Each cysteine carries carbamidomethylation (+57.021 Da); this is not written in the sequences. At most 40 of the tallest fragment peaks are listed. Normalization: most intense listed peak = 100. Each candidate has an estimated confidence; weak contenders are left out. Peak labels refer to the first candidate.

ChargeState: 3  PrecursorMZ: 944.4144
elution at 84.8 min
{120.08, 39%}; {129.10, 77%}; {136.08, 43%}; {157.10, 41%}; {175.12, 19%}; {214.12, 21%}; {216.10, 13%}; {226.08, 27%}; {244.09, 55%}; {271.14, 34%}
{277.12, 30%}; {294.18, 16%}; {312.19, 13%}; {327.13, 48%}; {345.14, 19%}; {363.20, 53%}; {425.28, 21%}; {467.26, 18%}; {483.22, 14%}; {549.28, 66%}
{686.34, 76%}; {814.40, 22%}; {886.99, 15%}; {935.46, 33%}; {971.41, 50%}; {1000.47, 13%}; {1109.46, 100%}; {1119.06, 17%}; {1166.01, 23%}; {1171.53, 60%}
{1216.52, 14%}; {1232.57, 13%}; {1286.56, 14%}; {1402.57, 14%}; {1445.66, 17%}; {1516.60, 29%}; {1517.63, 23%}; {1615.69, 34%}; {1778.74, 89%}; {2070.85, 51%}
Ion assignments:
175.12,y1
363.20,y3
549.28,y4
686.34,y5
814.40,y6
1000.47,y7
1171.53,y9
1286.56,y10
1516.60,y12
1615.69,y13
1778.74,y14
971.41,y15^2
2070.85,y16
1109.46,y17^2
1166.01,y18^2
1216.52,y19^2
157.10,b2
271.14,b3
483.22,b5-18
129.10,a2
214.12,internal VN
216.10,internal NE-28
226.08,internal NE-18
244.09,internal NE
277.12,internal FE
327.13,internal NET-18
345.14,internal NET
120.08,imm F
136.08,imm Y
Possible peptides:
- GVNETIFEYYVDDN(deam)GNWQHWSTR (confidence 98%)
Elemental formula: C127H171N33O42 | Calculated monoisotopic mass: 2830.2259 Da | Precursor mass error: -1.6 ppm | Intensity explained: 85% | Bonds covered: 18 of 22 | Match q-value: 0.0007 | Protein match: Male fertility factor kl3 (kl-3, A8Y5B7) | Measured neutral mass: 2830.221 Da | Residues whose order the peaks leave open: G1-V2, G15-N16, S21-T22

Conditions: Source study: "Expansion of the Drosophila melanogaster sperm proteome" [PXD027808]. Species sampled: Drosophila melanogaster. Conditions of this sample: strain: w1118; material: sperm from seminal vesicles; time: 7 days old; medium: cornmeal medium. Enzymatic digestion was performed using trypsin. Source instrument: Q Exactive.